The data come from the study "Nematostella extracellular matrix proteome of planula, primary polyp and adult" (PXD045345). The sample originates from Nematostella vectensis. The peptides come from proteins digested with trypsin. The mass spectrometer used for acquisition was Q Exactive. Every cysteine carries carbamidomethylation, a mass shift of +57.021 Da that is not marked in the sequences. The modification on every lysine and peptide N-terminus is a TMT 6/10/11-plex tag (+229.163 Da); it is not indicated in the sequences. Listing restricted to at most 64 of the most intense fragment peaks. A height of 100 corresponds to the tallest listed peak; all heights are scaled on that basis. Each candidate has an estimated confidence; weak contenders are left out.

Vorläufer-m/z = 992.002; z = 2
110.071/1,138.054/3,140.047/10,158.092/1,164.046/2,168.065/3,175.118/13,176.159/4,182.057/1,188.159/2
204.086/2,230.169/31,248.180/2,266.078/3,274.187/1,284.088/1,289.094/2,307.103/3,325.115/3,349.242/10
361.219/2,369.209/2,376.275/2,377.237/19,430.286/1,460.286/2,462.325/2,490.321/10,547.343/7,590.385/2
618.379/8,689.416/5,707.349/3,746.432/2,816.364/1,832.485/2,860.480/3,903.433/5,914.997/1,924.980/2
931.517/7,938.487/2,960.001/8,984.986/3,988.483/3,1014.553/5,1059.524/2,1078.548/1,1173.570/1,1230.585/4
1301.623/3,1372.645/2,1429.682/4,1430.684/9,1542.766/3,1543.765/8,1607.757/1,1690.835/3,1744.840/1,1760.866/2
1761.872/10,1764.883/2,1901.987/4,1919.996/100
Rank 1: FLGAAGNAM[Oxidation]PTSCVSVR
Match confidence: 99%
Also possible: none found
Modifications: oxidation on M9
Calculated monoisotopic mass: 1981.9917 Da
Explained intensity: 44%
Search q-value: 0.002
From protein: UMOD/GP2/OIT3-like D8C domain-containing protein (NEMVEDRAFT_v1g239786, A7RPI5)
Taxon: Nematostella vectensis
Order not fixed by the main ion series: P10-T11, S12-C13
Peak identities:
- y(1), 175.118
- y(2), 274.187
- y(3), 361.219
- y(4), 460.286
- y(6), 707.349
- b(1), 377.237
- b(2), 490.321
- b(3), 547.343
- b(4), 618.379
- b(5), 689.416
- b(6), 746.432
- b(7), 860.480
- b(8), 931.517
- b(9), 1078.548
- y(1)-NH3, 158.092
- y(9)-CH4SO, 988.483
- y(10)-CH4SO, 1059.524
- y(11)-CH4SO, 1173.570
- y(12)-CH4SO, 1230.585
- y(13)-CH4SO, 1301.623
- y(15)-CH4SO, 1429.682
- y(16)-CH4SO, 1542.766
- b(9)-CH4SO, 1014.553
- a(1), 349.242
- a(2), 462.325
- a(4), 590.385
- a(7), 832.485
- precursor-CH4SO^2, 960.001
- cleaved tag, 230.169